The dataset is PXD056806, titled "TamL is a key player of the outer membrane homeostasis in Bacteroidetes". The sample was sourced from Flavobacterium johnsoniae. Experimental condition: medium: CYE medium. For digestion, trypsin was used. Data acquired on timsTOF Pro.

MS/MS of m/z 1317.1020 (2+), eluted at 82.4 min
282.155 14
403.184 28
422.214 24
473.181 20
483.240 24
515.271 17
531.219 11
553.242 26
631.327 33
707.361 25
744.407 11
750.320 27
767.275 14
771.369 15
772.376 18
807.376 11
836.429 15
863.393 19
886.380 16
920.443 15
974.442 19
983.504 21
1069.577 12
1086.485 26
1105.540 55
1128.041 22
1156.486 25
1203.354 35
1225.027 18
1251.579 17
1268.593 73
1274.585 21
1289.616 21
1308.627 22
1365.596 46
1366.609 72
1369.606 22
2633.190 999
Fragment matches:
2633.190	precursor+
1268.593	b10+
1366.609	y11+ isotope
1105.540	b9+
1365.596	y11+
750.320	b6+
1086.485	y17++
707.361	y6+
974.442	b8-H2O+
863.393	b7+
1251.579	b10-NH3+
Top candidate: SVFQQC[+57.0215]LELYPMDEWNLMMAK [very likely, 90%]
Mods: carbamidomethylation on C6; Formula: C117H177N27O34S4; Monoisotopic mass: 2632.1834 Da; Share of listed intensity explained: 72%; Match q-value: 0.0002; Protein: Transcriptional regulator MraZ (mraZ, A0A1M5FTU9); Taxon: Flavobacterium johnsoniae; Precursor neutral mass: 2632.189 Da; Residues the ladder does not order: S1-Q4, Q5-C6, E8-L9, P11-W15, N16-K21